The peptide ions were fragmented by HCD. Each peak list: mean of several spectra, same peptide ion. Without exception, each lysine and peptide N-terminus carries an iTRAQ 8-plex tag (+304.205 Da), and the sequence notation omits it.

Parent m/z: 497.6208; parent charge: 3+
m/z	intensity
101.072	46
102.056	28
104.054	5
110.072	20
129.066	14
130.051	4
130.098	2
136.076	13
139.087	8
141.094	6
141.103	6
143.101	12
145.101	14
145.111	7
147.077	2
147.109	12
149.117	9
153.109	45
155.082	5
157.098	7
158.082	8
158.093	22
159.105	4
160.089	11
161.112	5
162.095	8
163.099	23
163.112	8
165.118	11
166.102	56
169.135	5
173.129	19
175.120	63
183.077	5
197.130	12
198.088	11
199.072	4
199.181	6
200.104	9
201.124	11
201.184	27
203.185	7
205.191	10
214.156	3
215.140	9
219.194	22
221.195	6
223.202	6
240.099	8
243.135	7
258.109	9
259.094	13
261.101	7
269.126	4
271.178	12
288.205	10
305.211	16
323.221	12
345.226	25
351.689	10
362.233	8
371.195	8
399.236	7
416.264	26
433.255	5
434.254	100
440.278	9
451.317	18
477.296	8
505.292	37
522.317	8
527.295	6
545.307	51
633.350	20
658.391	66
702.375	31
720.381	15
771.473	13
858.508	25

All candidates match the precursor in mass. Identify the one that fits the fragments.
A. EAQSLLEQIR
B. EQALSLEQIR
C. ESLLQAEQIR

Option A, EAQSLLEQIR.

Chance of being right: 0.99
Explained peaks: y1 (175.120) | y2 (288.205) | y3 (416.264) | y4 (545.307) | y5 (658.391) | y6 (771.473) | y7 (858.508) | b1 (434.254) | b2 (505.292) | b3 (633.350) | b4 (720.381) | y1-17 (158.093) | y2-17 (271.178) | y3-17 (399.236) | y4-18 (527.295) | b4-18 (702.375) | a2 (477.296) | int SL-28 (173.129) | int AQ (200.104) | int SL (201.124) | int LE-28 (215.140) | int EQ-18 (240.099) | int LE (243.135) | int EQ (258.109) | int LEQ (371.195) | imm. Q (101.072) | imm. E (102.056) | whole tag (305.211)